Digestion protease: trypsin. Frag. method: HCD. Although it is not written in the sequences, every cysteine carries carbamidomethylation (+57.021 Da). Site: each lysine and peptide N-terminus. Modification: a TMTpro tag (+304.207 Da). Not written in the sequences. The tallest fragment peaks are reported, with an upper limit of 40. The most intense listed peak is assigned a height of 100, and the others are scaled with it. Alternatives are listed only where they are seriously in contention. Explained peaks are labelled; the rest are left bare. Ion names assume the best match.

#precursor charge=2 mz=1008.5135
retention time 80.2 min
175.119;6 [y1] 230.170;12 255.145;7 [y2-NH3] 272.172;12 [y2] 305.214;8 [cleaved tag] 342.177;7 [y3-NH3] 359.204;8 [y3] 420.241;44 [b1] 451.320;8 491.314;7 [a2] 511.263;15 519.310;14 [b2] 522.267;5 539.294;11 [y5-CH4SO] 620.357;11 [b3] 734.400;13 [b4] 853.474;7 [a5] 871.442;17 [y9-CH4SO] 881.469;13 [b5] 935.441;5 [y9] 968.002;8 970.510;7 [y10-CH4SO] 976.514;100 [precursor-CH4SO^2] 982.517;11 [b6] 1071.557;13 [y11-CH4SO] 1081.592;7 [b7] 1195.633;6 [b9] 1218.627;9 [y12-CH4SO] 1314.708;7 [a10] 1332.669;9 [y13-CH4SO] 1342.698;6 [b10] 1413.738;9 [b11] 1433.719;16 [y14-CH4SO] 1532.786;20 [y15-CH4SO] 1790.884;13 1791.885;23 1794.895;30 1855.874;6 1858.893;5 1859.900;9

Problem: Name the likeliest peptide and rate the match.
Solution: DVTNFTVGGFAPM[Oxidation]SPR
Confidence: 99%
Alternatives: -

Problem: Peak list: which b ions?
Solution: b1, b2, b3, b4, b5, b6, b7, b9, b10 and b11.